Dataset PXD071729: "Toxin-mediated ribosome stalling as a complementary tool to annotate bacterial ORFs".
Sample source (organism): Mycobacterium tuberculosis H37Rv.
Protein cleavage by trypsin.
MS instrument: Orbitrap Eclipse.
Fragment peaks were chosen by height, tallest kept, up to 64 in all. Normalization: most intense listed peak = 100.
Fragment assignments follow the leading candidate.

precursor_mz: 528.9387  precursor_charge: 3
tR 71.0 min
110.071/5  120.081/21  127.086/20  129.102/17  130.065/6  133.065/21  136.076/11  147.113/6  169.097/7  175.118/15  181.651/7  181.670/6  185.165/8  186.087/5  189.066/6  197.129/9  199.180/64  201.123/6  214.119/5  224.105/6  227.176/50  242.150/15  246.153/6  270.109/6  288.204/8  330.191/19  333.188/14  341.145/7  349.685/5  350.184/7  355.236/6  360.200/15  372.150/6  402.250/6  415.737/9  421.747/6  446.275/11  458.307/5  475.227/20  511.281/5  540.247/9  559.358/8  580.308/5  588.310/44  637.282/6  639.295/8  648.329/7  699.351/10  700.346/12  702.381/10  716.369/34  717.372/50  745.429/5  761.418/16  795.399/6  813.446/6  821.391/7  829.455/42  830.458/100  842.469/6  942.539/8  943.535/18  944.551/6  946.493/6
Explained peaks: 175.118 y1 | 333.188 y3 | 446.275 y4 | 559.358 y5 | 761.418 y7 | 946.493 y9 | 186.087 b2 | 372.150 b4 | 540.247 b6
Interpretation: QGGEPAVNASDLIASR - good
Modified residues: none; Formula: C65H109N21O25; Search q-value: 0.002; Taxon: Mycobacterium tuberculosis; Precursor neutral mass: 1583.794 Da